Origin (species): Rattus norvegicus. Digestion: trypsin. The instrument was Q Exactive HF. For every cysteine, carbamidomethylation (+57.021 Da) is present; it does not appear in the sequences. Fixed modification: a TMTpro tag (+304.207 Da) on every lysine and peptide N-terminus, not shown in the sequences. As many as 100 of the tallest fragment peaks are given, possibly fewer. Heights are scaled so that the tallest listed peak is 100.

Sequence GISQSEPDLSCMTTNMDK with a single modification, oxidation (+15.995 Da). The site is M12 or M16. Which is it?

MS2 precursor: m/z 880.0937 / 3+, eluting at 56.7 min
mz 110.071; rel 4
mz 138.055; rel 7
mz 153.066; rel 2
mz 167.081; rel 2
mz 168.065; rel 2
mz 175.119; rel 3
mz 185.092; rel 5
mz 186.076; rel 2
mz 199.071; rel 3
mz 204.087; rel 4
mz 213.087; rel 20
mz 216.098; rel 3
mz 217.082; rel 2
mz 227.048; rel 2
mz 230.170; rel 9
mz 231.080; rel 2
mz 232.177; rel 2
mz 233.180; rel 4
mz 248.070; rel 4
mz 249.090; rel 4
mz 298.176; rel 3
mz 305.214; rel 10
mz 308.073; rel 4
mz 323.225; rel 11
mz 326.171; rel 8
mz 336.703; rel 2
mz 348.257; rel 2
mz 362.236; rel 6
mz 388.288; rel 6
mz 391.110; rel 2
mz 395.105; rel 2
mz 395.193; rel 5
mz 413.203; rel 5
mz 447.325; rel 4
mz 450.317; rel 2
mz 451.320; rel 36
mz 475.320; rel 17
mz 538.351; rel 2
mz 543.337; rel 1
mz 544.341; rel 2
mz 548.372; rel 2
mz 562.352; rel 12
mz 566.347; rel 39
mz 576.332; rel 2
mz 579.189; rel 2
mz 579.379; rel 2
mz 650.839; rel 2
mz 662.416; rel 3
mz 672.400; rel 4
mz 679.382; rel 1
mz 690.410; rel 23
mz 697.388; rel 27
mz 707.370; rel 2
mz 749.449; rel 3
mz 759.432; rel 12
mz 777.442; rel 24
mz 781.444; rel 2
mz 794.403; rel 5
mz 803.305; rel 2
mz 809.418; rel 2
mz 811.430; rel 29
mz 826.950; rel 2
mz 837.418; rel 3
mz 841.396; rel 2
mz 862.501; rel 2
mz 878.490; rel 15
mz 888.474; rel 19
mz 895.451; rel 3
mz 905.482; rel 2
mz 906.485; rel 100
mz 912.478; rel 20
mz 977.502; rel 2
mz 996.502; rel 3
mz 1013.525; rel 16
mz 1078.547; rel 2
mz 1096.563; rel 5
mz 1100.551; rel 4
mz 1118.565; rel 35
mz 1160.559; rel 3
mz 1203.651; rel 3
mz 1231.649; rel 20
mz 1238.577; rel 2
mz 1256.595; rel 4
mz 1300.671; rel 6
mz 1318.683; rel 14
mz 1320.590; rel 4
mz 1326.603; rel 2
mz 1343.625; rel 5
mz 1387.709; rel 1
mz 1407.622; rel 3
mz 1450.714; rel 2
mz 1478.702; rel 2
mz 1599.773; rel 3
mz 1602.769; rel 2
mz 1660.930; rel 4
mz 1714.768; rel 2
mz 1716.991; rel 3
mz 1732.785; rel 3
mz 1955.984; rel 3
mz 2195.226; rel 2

M12 fits y(3) at 697.388, y(4) at 811.430 and y(5) at 912.478; the alternative, M16, fails to. M12 is the modified position, so the peptide reads GISQSEPDLSCM(+15.99)TTNMDK.

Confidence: 99%
Labelled peaks: 451.320 y(1); 566.347 y(2); 697.388 y(3); 811.430 y(4); 912.478 y(5); 1013.525 y(6); 1160.559 y(7); 1320.590 y(8); 1407.622 y(9); 1732.785 y(12); 362.236 b(1); 475.320 b(2); 562.352 b(3); 690.410 b(4); 777.442 b(5); 906.485 b(6); 1118.565 b(8); 1231.649 b(9); 1318.683 b(10); 1478.702 b(11); 679.382 y(3)-H2O; 794.403 y(4)-NH3; 895.451 y(5)-NH3; 996.502 y(6)-NH3; 1096.563 y(7)-CH4SO; 1256.595 y(8)-CH4SO; 1343.625 y(9)-CH4SO; 1714.768 y(12)-H2O; 544.341 b(3)-H2O; 672.400 b(4)-H2O; 759.432 b(5)-H2O; 888.474 b(6)-H2O; 1100.551 b(8)-H2O; 1300.671 b(10)-H2O; 447.325 a(2); 662.416 a(4); 749.449 a(5); 878.490 a(6); 1203.651 a(9); 1450.714 a(11); 185.092 int PD-CO; 199.071 int SE-H2O; 213.087 int PD; 216.098 int SQ; 217.082 int SE; 231.080 int M(+15.99)T-H2O; 248.070 int SC; 249.090 int M(+15.99)T; 308.073 int CM(+15.99); 326.171 int PDL; 395.105 int SCM(+15.99); 413.203 int PDLS; 305.214 whole tag